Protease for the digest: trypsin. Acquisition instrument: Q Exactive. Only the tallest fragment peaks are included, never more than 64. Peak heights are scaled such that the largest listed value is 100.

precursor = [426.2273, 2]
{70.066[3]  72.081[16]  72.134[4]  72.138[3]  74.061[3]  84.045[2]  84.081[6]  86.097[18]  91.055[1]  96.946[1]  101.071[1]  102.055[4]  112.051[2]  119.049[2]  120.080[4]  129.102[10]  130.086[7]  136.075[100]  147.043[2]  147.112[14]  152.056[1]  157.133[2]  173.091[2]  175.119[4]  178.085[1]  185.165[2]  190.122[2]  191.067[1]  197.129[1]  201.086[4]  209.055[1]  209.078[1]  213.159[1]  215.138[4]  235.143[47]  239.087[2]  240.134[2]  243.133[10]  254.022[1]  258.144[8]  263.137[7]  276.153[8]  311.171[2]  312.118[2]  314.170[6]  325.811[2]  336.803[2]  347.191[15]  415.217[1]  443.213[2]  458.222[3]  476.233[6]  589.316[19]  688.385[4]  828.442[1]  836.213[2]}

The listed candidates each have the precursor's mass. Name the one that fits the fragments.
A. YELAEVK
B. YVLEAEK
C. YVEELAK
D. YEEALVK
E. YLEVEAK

Pick B, YVLEAEK.

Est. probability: 0.99
Assigned peaks:
| m/z | ion |
|---|---|
| 147.112 | y1+ |
| 276.153 | y2+ |
| 347.191 | y3+ |
| 476.233 | y4+ |
| 589.316 | y5+ |
| 688.385 | y6+ |
| 263.137 | b2+ |
| 129.102 | y1-H2O+ |
| 130.086 | y1-NH3+ |
| 258.144 | y2-H2O+ |
| 458.222 | y4-H2O+ |
| 235.143 | a2+ |
| 173.091 | internal-EA-CO |
| 185.165 | internal-VL-CO |
| 201.086 | internal-EA |
| 213.159 | internal-VL |
| 215.138 | internal-LE-CO |
| 243.133 | internal-LE |
| 314.170 | internal-LEA |
| 443.213 | internal-LEAE |
| 72.081 | imm. V |
| 84.045 | imm. E-H2O |
| 84.081 | imm. K-NH3 |
| 86.097 | imm. L/I |
| 102.055 | imm. E |
| 136.075 | imm. Y |